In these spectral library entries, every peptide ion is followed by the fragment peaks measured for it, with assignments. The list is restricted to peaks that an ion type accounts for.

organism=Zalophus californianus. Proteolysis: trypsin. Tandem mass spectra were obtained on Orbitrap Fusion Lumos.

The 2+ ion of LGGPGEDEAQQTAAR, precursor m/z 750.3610
127.087	9% (internal GP-CO)
155.082	24% (internal GP)
175.118	33% (y1)
200.103	20% (internal AQ)
246.156	30% (y2)
284.123	19% (internal PGE)
341.144	21% (internal GPGE)
418.242	24% (y4)
546.301	26% (y5)
636.794	74% (y12^2)
674.358	36% (y6)
741.355	20% (precursor-H2O^2)
745.394	71% (y7)
874.431	72% (y8)
989.463	100% (y9)
1175.526	70% (y11)
Certainty: very strong

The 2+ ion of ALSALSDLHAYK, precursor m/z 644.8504
129.103	16% (y1-H2O)
130.087	8% (y1-NH3)
131.082	12% (internal SA-CO)
136.076	12% (imm(Y))
147.113	17% (y1)
157.134	100% (a2)
159.077	12% (internal SA)
173.129	7% (internal LS-CO)
185.129	46% (b2)
201.124	12% (internal LS)
209.104	8% (internal HA)
223.156	6% (internal LH-CO)
251.152	9% (internal LH)
254.151	36% (b3-H2O)
272.163	28% (b3)
310.178	10% (y2)
322.189	6% (internal LHA)
325.189	25% (b4-H2O)
343.199	12% (b4)
381.215	15% (y3)
453.211	11% (internal SDLH)
473.756	10% (y8^2)
500.267	6% (y9-H2O^2)
518.274	25% (y4)
609.339	5% (y11^2)
631.359	25% (y5)
746.387	17% (y6)
833.419	74% (y7)
946.503	45% (y8)
1017.540	23% (y9)
1086.564	6% (y10-H2O)
1104.573	67% (y10)
Certainty: very strong

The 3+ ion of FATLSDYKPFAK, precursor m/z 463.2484
129.103	57% (y1-H2O)
130.087	14% (y1-NH3)
136.076	23% (imm(Y))
145.098	10% (internal AT-CO)
147.113	21% (y1)
173.093	10% (internal AT)
187.145	100% (internal TL-CO)
191.119	62% (a2)
197.129	9% (internal TL-H2O)
200.141	5% (y2-H2O)
201.124	7% (y2-NH3)
215.140	21% (internal TL)
217.135	11% (internal PF-CO)
218.151	21% (y2)
219.114	24% (b2)
245.130	12% (internal PF)
292.167	12% (a3)
302.152	6% (b3-H2O)
316.166	16% (internal PFA)
320.163	5% (b3)
365.220	9% (y3)
366.134	5% (internal SDY)
377.221	10% (y6^2)
434.734	5% (y7^2)
444.263	12% (y4-H2O)
478.250	20% (y8^2)
534.792	11% (y9^2)
585.318	7% (y10^2)
590.369	14% (y5)
611.830	5% (y11-H2O^2)
753.432	26% (y6)
868.458	20% (y7)
937.482	5% (y8-H2O)
955.491	78% (y8)
1068.570	12% (y9)
Certainty: very strong